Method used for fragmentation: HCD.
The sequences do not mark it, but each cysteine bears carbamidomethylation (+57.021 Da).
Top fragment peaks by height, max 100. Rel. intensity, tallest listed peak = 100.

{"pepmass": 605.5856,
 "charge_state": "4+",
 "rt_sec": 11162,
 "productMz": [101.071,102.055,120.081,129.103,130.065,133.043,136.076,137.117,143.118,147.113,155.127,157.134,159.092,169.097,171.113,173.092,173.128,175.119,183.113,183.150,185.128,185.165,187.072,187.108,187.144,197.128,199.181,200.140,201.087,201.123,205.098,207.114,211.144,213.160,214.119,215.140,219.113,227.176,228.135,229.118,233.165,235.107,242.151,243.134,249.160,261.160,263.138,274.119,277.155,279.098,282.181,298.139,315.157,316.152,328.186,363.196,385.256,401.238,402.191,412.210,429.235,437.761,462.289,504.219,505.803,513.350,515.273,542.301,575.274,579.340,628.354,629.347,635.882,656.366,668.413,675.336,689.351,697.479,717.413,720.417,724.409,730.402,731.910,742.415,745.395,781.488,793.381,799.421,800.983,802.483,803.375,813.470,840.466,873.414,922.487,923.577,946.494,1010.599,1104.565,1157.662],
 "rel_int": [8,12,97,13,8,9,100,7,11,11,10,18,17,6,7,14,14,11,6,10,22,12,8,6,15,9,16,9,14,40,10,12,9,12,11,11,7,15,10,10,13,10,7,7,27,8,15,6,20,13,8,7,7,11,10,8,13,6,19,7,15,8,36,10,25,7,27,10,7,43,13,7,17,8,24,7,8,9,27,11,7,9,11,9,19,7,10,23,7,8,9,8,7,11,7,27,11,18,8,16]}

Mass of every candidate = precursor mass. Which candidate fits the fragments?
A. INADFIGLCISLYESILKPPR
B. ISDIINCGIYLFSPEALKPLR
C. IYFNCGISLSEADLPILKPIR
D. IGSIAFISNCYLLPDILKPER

Answer: B, ISDIINCGIYLFSPEALKPLR. Ion types: b and y; matched: 3 for A, 18 for B, 4 for C and 2 for D.

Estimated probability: 0.99
Identified fragments: Imm-E = 102.06, Imm-F = 120.08, Imm-C(cam) = 133.04, Imm-Y = 136.08, internal GI-CO = 143.12, internal AL-CO = 157.13, internal GI = 171.11, internal EA-CO = 173.09, a(2) = 173.13, y(1) = 175.12, b(2)-H2O = 183.11, internal PL-CO = 183.15, internal AL = 185.13, internal II-CO = 199.18, internal IN-CO = 200.14, internal EA = 201.09, b(2) = 201.12, internal FS-CO = 207.11, internal PL = 211.14, internal II = 227.18, internal IN = 228.14, internal DI = 229.12, y(6)^3 = 233.17, internal FS = 235.11, internal IY-CO = 249.16, internal LF = 261.16, internal IY = 277.16, b(3)-H2O = 298.14, b(3) = 316.15, y(3) = 385.26, a(4) = 401.24, b(4) = 429.24, y(8)^2 = 462.29, y(9)^2 = 505.80, y(4) = 513.35, y(10)^2 = 579.34, y(11)^2 = 635.88, b(6) = 656.37, y(6) = 697.48, y(12)^2 = 717.41, b(8) = 873.41, y(8) = 923.58, y(9) = 1010.60, y(10) = 1157.66